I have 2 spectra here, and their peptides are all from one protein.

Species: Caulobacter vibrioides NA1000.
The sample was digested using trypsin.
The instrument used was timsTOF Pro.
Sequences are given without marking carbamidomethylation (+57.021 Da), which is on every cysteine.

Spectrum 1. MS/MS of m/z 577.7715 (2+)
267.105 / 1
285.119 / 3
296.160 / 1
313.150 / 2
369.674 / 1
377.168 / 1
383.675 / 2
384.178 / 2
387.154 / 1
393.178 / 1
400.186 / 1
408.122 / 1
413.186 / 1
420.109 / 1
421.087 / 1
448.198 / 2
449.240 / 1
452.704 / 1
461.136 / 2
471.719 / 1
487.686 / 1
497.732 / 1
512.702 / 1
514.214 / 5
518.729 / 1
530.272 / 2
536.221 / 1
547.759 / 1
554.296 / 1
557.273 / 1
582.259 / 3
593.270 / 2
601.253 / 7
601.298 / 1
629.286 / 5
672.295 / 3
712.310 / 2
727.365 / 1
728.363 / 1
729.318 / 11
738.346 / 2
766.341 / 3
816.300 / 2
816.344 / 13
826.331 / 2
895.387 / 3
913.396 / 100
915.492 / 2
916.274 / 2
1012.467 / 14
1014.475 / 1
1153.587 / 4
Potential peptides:
- AAVPSGASTGAHE, secure, 99%
Marked peaks: y2 at 285.119 | y4 at 413.186 | y6 at 601.253 | y7 at 672.295 | y8 at 729.318 | y9 at 816.344 | y10 at 913.396 | y11 at 1012.467 | b7 at 554.296 | y2-H2O at 267.105 | y10-H2O at 895.387 | y10-H2O++ at 448.198 | y11-H2O++ at 497.732 | PSGA internal at 313.150

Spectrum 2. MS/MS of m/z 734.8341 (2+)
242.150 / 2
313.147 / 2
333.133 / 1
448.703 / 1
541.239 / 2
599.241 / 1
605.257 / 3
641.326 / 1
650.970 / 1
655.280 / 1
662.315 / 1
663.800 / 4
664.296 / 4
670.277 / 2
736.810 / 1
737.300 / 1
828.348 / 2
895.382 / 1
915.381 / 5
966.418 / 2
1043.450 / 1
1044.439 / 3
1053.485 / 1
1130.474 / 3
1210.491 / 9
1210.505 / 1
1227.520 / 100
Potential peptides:
- AAVPSGASTGAHEANE, secure, 99%
Marked peaks: y5 at 599.241 | y6 at 670.277 | y8 at 828.348 | y9 at 915.381 | y11 at 1043.450 | y12 at 1130.474 | y13 at 1227.520 | y14++ at 663.800 | b3 at 242.150 | b8 at 641.326 | y13-NH3 at 1210.491 | y13-H2O++ at 605.257 | y14-NH3++ at 655.280 | y14++ M+1 at 664.296

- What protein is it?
  Enolase (eno, B8GW68).

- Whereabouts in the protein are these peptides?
  AAVPSGASTGAHE (35-47), AAVPSGASTGAHEANE (35-50).

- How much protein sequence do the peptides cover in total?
  Coverage by residue: 16 of 426 (4%).